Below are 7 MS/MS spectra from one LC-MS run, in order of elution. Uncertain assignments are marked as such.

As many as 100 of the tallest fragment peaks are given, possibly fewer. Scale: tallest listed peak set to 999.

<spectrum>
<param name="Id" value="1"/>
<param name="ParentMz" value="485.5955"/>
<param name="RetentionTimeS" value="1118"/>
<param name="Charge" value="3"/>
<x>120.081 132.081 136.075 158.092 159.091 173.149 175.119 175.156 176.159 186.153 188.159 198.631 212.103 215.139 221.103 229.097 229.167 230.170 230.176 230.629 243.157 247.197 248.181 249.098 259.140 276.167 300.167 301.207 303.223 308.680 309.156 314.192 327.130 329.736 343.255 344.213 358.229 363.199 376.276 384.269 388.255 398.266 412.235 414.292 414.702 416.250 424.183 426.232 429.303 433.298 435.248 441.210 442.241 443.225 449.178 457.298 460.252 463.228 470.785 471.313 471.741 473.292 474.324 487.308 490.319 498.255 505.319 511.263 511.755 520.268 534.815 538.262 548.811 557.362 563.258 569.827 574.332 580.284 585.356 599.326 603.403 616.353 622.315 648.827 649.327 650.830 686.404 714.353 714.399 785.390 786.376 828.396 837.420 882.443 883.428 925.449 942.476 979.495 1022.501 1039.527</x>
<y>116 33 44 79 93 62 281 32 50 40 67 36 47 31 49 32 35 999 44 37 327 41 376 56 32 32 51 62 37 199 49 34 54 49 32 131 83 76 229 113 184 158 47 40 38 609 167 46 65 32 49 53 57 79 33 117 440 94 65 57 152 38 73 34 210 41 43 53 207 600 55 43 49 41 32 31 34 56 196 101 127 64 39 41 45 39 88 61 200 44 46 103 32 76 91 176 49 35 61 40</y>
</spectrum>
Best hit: (+229.16)-WPPNDRPSTR [confident, 99%]
PTMs: a TMT 6/10/11-plex tag on the N-terminus; Elemental formula: C61[13C]4H100N19[15N]O18; Precursor mass error: +1.2 ppm; Explained intensity: 52%; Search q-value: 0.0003
Ions assigned: [(158.092, "y(1)-NH3"), (159.091, "W immonium"), (175.119, "y(1)"), (230.170, "whole tag"), (230.629, "y(4)++"), (259.140, "y(2)-NH3"), (276.167, "y(2)"), (300.167, "y(5)-NH3++"), (308.680, "y(5)++"), (309.156, "int(PPN)"), (327.130, "int(PND)"), (363.199, "y(3)"), (388.255, "a(1)"), (414.702, "y(7)-NH3++"), (416.250, "b(1)"), (424.183, "int(PPND)"), (442.241, "y(4)-H2O"), (443.225, "y(4)-NH3"), (460.252, "y(4)"), (463.228, "y(8)-NH3++"), (471.741, "y(8)++"), (511.263, "y(9)-H2O++"), (511.755, "y(9)-NH3++"), (520.268, "y(9)++"), (580.284, "int(PPNDR)"), (599.326, "y(5)-NH3"), (616.353, "y(5)"), (714.353, "y(6)-NH3"), (828.396, "y(7)-NH3"), (925.449, "y(8)-NH3"), (942.476, "y(8)"), (1022.501, "y(9)-NH3"), (1039.527, "y(9)")]

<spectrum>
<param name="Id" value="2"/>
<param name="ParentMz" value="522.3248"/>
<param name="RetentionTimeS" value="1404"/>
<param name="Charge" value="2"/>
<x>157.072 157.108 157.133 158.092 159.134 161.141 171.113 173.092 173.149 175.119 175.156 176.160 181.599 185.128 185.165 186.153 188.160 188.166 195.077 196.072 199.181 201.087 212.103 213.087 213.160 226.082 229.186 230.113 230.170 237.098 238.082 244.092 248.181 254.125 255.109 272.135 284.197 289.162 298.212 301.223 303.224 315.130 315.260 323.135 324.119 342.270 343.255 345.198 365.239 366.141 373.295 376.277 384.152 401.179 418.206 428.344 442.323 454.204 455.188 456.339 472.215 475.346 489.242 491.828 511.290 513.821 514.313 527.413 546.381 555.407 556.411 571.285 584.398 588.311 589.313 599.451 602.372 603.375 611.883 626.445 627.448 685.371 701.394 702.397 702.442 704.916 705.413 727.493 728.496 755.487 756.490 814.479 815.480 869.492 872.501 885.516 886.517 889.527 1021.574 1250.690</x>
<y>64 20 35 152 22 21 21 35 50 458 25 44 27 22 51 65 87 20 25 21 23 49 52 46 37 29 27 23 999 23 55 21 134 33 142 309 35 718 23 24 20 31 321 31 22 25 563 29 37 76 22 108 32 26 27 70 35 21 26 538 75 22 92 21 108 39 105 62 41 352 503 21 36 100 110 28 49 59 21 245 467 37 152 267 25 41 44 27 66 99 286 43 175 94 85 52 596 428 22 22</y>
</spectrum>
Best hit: (+229.16)-LLVAENR [possible, 50%]; else (+229.16)-ILVAENR [possible, 50%]
These differ only by I and L, which have the same mass.
Ions assigned, taking the likeliest candidate: [(157.108, "y(1)-H2O"), (158.092, "y(1)-NH3"), (175.119, "y(1)"), (230.170, "whole tag"), (272.135, "y(2)-NH3"), (284.197, "int(LVA)"), (289.162, "y(2)"), (315.130, "int(AEN)"), (315.260, "a(1)"), (343.255, "b(1)"), (401.179, "y(3)-NH3"), (418.206, "y(3)"), (428.344, "a(2)"), (456.339, "b(2)"), (472.215, "y(4)-NH3"), (489.242, "y(4)"), (527.413, "a(3)"), (555.407, "b(3)"), (571.285, "y(5)-NH3"), (588.311, "y(5)"), (626.445, "b(4)"), (701.394, "y(6)"), (727.493, "a(5)"), (755.487, "b(5)")]

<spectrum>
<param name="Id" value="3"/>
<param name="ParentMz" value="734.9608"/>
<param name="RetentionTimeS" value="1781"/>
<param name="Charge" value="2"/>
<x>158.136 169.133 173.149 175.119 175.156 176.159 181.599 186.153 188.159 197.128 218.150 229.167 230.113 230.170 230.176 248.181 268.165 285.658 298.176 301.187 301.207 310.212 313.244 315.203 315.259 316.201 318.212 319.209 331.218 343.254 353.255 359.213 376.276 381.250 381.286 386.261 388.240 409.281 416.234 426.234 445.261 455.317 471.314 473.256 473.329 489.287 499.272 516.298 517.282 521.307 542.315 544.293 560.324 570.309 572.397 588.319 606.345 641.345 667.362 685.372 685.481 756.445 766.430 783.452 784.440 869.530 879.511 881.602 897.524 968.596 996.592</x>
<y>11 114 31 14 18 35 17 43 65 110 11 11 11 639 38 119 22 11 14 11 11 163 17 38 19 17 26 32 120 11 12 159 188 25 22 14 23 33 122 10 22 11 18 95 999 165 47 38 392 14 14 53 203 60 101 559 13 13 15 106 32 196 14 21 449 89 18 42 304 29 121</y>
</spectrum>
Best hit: (+229.16)-EGTAPVLVPK(+229.16) [confident, 99%]
PTMs: a TMT 6/10/11-plex tag on the N-terminus and a TMT 6/10/11-plex tag on K10; Elemental formula: C62[13C]8H119N13[15N]2O18; Precursor mass error: +0.3 ppm; Explained intensity: 85%; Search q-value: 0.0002
Ions assigned: [(169.133, "int(PV-CO)"), (197.128, "int(PV)"), (230.113, "int(GTA)"), (230.170, "whole tag"), (268.165, "int(APV)"), (310.212, "int(PVL)"), (331.218, "a(1)"), (359.213, "b(1)"), (376.276, "y(1)"), (381.250, "int(APVL)"), (388.240, "a(2)"), (409.281, "int(PVLV)"), (416.234, "b(2)"), (455.317, "y(2)-H2O"), (473.329, "y(2)"), (489.287, "a(3)"), (499.272, "b(3)-H2O"), (517.282, "b(3)"), (560.324, "a(4)"), (570.309, "b(4)-H2O"), (572.397, "y(3)"), (588.319, "b(4)"), (667.362, "b(5)-H2O"), (685.372, "b(5)"), (685.481, "y(4)"), (756.445, "a(6)"), (766.430, "b(6)-H2O"), (784.440, "b(6)"), (869.530, "a(7)"), (879.511, "b(7)-H2O"), (881.602, "y(6)"), (897.524, "b(7)"), (968.596, "a(8)"), (996.592, "b(8)")]

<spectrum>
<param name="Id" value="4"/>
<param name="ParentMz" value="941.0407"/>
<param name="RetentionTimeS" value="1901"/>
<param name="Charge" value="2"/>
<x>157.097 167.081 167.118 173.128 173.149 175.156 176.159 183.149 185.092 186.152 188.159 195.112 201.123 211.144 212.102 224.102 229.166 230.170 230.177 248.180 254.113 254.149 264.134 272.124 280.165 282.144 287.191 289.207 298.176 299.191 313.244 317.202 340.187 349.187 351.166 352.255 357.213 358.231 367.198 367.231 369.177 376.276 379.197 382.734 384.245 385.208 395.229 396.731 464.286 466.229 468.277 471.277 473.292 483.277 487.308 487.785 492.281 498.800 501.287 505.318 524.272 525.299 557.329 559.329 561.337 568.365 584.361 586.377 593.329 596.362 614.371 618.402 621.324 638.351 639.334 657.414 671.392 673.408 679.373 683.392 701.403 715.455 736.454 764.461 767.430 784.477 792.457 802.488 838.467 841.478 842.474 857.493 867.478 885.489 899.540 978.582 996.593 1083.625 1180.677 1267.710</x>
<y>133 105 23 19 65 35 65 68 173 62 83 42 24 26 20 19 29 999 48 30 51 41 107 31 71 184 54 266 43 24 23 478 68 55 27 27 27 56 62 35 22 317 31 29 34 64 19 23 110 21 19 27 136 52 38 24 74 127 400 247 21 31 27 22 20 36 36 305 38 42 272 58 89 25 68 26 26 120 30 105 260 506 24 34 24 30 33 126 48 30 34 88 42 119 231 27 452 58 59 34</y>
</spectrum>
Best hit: (+229.16)-SPSLSPSPPSPIEK(+229.16) [confident, 99%]
PTMs: a TMT 6/10/11-plex tag on the N-terminus and a TMT 6/10/11-plex tag on K14; Elemental formula: C79[13C]8H143N17[15N]2O26; Precursor mass error: +0.4 ppm; Explained intensity: 81%; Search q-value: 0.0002
Ions assigned: [(157.097, "int(PS-CO)"), (167.081, "int(PS-H2O)"), (167.118, "int(PP-CO)"), (173.128, "int(SL-CO)"), (183.149, "int(PI-CO)"), (185.092, "int(PS)"), (195.112, "int(PP)"), (201.123, "int(SL)"), (211.144, "int(PI)"), (230.170, "whole tag"), (254.113, "int(SPS-H2O)"), (264.134, "int(PSP-H2O)"), (272.124, "int(SPS)"), (280.165, "int(PSL-H2O)"), (282.144, "int(PSP)"), (289.207, "a(1)"), (298.176, "int(PSL)"), (317.202, "b(1)"), (340.187, "int(PIE)"), (369.177, "int(SPSP)"), (376.276, "y(1)"), (379.197, "int(PSPP)"), (385.208, "int(PSLS)"), (395.229, "int(PSPI)"), (466.229, "int(PSPPS)"), (473.292, "a(3)"), (483.277, "b(3)-H2O"), (487.308, "y(2)-H2O"), (492.281, "int(PPSPI)"), (498.800, "y(7)++"), (501.287, "b(3)"), (505.318, "y(2)"), (524.272, "int(PSPIE)"), (586.377, "a(4)"), (596.362, "b(4)-H2O"), (614.371, "b(4)"), (618.402, "y(3)"), (621.324, "int(PPSPIE)"), (673.408, "a(5)"), (683.392, "b(5)-H2O"), (701.403, "b(5)"), (715.455, "y(4)"), (784.477, "y(5)-H2O"), (802.488, "y(5)"), (857.493, "a(7)"), (867.478, "b(7)-H2O"), (885.489, "b(7)"), (899.540, "y(6)"), (978.582, "y(7)-H2O"), (996.593, "y(7)"), (1083.625, "y(8)"), (1180.677, "y(9)"), (1267.710, "y(10)")]

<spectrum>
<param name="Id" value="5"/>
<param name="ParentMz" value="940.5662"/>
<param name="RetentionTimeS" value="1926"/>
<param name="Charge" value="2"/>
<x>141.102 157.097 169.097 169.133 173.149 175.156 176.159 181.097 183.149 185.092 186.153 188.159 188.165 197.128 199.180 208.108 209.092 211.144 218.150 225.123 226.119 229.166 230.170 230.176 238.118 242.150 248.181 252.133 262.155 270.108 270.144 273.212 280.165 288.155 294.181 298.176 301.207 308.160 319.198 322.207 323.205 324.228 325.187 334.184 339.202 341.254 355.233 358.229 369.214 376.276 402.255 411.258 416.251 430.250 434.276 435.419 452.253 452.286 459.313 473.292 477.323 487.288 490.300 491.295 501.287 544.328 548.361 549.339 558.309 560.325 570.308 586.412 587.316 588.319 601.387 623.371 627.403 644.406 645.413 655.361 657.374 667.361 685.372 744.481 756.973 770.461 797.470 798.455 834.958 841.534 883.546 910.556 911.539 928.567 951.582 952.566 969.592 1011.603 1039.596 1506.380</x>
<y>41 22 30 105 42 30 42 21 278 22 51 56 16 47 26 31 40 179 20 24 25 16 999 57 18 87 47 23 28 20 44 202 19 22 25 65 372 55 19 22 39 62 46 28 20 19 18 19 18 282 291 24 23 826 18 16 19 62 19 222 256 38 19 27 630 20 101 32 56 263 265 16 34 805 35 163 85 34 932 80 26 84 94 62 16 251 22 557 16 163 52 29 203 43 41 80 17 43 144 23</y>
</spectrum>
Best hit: (+229.16)-AEASPIIQPVPATK(+229.16) [confident, 99%]
PTMs: a TMT 6/10/11-plex tag on the N-terminus and a TMT 6/10/11-plex tag on K14; Elemental formula: C80[13C]8H148N18[15N]2O24; Precursor mass error: -0.3 ppm; Explained intensity: 86%; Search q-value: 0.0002
Ions assigned: [(141.102, "int(PA-CO)"), (157.097, "int(SP-CO)"), (169.097, "int(PA)"), (169.133, "int(PV-CO)"), (183.149, "int(PI-CO)"), (185.092, "int(SP)"), (197.128, "int(PV)"), (211.144, "int(PI)"), (226.119, "int(QP)"), (230.170, "whole tag"), (242.150, "int(IQ)"), (252.133, "int(PAT-H2O)"), (270.144, "int(PAT)"), (273.212, "a(1)"), (280.165, "int(SPI-H2O)"), (294.181, "int(PVP)"), (298.176, "int(SPI)"), (301.207, "b(1)"), (324.228, "int(PII)"), (325.187, "int(QPV)"), (339.202, "int(IQP)"), (355.233, "int(IIQ)"), (369.214, "int(ASPI)"), (376.276, "y(1)"), (402.255, "a(2)"), (411.258, "int(SPII)"), (430.250, "b(2)"), (452.286, "int(PIIQ)"), (459.313, "y(2)-H2O"), (473.292, "a(3)"), (477.323, "y(2)"), (501.287, "b(3)"), (548.361, "y(3)"), (549.339, "int(PIIQP)"), (560.325, "a(4)"), (570.308, "b(4)-H2O"), (588.319, "b(4)"), (627.403, "y(4)-H2O"), (645.413, "y(4)"), (657.374, "a(5)"), (667.361, "b(5)-H2O"), (685.372, "b(5)"), (744.481, "y(5)"), (770.461, "a(6)"), (798.455, "b(6)"), (841.534, "y(6)"), (883.546, "a(7)"), (911.539, "b(7)"), (951.582, "y(7)-H2O"), (952.566, "y(7)-NH3"), (969.592, "y(7)"), (1011.603, "a(8)"), (1039.596, "b(8)")]

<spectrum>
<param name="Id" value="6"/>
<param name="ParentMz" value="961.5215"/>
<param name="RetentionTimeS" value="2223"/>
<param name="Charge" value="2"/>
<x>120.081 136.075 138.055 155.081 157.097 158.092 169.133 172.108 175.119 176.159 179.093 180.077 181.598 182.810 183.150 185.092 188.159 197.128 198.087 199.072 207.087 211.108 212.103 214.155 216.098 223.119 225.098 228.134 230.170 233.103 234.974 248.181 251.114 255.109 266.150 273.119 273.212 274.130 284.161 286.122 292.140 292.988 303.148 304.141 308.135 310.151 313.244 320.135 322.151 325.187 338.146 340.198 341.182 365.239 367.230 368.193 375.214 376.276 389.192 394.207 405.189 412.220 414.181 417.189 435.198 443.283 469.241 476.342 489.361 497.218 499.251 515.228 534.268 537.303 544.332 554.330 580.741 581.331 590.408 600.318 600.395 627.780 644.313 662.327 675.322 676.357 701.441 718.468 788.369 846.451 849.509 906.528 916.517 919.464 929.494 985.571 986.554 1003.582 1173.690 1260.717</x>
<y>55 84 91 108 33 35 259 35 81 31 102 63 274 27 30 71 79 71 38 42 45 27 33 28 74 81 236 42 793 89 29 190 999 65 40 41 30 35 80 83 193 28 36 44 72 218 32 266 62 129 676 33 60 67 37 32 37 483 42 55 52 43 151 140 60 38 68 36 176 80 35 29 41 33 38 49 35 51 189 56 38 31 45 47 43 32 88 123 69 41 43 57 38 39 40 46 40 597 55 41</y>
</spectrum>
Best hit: (+42.01)-AHSPVQSGLPGMQTLK(+229.16) [confident, 99%]
PTMs: acetylation on the N-terminus and a TMT 6/10/11-plex tag on K16; Elemental formula: C81[13C]4H141N22[15N]O25S; Precursor mass error: -0.5 ppm; Explained intensity: 72%; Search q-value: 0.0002
Ions assigned: [(155.081, "int(PG)"), (157.097, "int(SP-CO)"), (169.133, "int(PV-CO)"), (185.092, "int(SP)"), (197.128, "int(PV)"), (198.087, "int(QS-H2O)"), (207.087, "int(HS-H2O)"), (216.098, "int(QS)"), (223.119, "a(2)"), (225.098, "int(HS)"), (228.134, "int(VQ)"), (230.170, "whole tag"), (233.103, "b(2)-H2O"), (251.114, "b(2)"), (255.109, "int(QSG-H2O)"), (266.150, "int(SPV-H2O)"), (273.119, "int(QSG)"), (284.161, "int(SPV)"), (286.122, "int(PGM)"), (304.141, "int(HSP-H2O)"), (310.151, "a(3)"), (320.135, "b(3)-H2O"), (322.151, "int(HSP)"), (325.187, "int(PVQ)"), (338.146, "b(3)"), (376.276, "y(1)"), (412.220, "int(SPVQ)"), (414.181, "int(PGMQ)"), (417.189, "b(4)-H2O"), (435.198, "b(4)"), (469.241, "int(PVQSG)"), (489.361, "y(2)"), (515.228, "int(PGMQT)"), (534.268, "b(5)"), (590.408, "y(3)"), (644.313, "b(6)-H2O"), (662.327, "b(6)"), (701.441, "y(4)-NH3"), (718.468, "y(4)"), (788.369, "b(8)-H2O"), (849.509, "y(5)"), (906.528, "y(6)"), (919.464, "b(9)"), (985.571, "y(7)-H2O"), (986.554, "y(7)-NH3"), (1003.582, "y(7)"), (1173.690, "y(9)"), (1260.717, "y(10)")]

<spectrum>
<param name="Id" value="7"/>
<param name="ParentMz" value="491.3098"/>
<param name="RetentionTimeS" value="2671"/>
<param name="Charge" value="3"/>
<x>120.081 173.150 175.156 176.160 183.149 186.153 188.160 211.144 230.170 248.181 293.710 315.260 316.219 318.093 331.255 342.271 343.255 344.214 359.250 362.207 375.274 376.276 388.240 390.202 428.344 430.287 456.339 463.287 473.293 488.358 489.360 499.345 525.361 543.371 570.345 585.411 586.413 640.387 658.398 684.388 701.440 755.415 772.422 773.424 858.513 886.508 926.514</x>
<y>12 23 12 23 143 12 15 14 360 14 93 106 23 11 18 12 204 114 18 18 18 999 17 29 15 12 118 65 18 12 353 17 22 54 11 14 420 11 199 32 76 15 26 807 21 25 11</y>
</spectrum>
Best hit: (+229.16)-ILSDDIPIK(+229.16) [confident, 99%]
PTMs: a TMT 6/10/11-plex tag on the N-terminus and a TMT 6/10/11-plex tag on K9; Elemental formula: C62[13C]8H120N12[15N]2O19; Precursor mass error: +0.8 ppm; Explained intensity: 86%; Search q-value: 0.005
Ions assigned: [(183.149, "int(IP-CO)"), (211.144, "int(IP)"), (230.170, "whole tag"), (293.710, "y(3)++"), (315.260, "a(1)"), (318.093, "int(SDD)"), (343.255, "b(1)"), (359.250, "y(1)-NH3"), (376.276, "y(1)"), (428.344, "a(2)"), (456.339, "b(2)"), (489.360, "y(2)"), (525.361, "b(3)-H2O"), (543.371, "b(3)"), (586.413, "y(3)"), (640.387, "b(4)-H2O"), (658.398, "b(4)"), (755.415, "b(5)-H2O"), (773.424, "b(5)"), (858.513, "a(6)"), (886.508, "b(6)")]

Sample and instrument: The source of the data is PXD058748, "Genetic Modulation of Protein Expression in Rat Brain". The sample comes from Rattus norvegicus. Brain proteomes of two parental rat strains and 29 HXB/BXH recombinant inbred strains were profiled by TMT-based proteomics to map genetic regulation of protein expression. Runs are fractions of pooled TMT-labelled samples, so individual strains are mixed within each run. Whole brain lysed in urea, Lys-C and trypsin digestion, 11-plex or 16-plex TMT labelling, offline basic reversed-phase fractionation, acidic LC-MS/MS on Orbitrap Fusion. Conditions of this sample: material: whole brain. Proteins were cut into peptides with trypsin. Fragmentation: HCD; instrument: Orbitrap Fusion.